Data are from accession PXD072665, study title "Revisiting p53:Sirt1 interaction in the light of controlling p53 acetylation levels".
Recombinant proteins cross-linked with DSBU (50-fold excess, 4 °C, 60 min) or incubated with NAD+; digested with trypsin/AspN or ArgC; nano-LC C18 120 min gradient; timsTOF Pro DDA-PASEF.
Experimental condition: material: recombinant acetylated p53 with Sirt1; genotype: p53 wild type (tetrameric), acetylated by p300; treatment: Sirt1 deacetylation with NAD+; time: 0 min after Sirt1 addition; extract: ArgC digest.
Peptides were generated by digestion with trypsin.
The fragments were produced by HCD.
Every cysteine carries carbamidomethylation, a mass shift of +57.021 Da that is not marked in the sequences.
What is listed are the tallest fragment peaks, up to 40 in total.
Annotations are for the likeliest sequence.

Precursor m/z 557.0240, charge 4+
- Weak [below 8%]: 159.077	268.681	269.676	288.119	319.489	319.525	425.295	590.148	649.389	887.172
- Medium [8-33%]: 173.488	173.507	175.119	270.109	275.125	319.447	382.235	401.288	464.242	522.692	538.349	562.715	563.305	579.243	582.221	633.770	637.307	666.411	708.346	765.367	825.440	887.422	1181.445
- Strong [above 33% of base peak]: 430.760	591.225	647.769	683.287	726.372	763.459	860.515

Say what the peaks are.
y7^2 at 430.760, b10^2 at 591.225, y6 at 763.459, b12^2 at 683.287, b11^2 at 647.769, y7 at 860.515, y4 at 538.349, y6^2 at 382.235, y3 at 401.288, b9^2 at 562.715, y1 at 175.119, y5 at 666.411, b10-H2O^2 at 582.221, b10 at 1181.445, b2 at 275.125, y4^2 at 269.676

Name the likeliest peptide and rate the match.
  HHERCSDSDGLAPPQHLIR	99%

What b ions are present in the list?
b2, b9, b10, b11 and b12.

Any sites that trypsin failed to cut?
Missed after R4; count 1.